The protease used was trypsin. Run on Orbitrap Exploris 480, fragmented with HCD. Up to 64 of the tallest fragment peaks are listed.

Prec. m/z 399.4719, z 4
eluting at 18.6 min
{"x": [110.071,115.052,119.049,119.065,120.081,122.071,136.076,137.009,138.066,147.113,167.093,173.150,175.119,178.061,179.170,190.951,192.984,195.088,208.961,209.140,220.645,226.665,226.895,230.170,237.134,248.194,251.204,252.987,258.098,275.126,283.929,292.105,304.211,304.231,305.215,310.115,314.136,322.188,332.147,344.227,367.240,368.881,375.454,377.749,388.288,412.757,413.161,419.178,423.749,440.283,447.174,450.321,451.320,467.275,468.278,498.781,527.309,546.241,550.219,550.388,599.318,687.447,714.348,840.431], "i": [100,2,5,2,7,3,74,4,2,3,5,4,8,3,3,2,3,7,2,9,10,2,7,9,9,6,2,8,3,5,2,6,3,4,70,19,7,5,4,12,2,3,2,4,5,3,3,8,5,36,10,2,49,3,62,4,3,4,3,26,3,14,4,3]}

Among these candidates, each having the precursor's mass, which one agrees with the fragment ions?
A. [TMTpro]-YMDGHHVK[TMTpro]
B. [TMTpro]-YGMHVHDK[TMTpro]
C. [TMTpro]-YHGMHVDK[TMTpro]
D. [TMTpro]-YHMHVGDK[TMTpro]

Option A.

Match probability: 0.99
Interpreted peaks: 110.071 imm H; 136.076 imm Y; 167.093 int. GH-CO; 195.088 int. GH; 209.140 int. HV-CO; 237.134 int. HV; 275.126 int. HH; 305.215 cleaved tag; 310.115 int. DGH; 332.147 int. GHH; 344.227 y3²⁺; 412.757 y4²⁺; 440.283 a1; 447.174 int. DGHH; 451.320 y1; 468.278 b1; 498.781 y6²⁺; 550.388 y2; 599.318 b2; 687.447 y3; 714.348 b3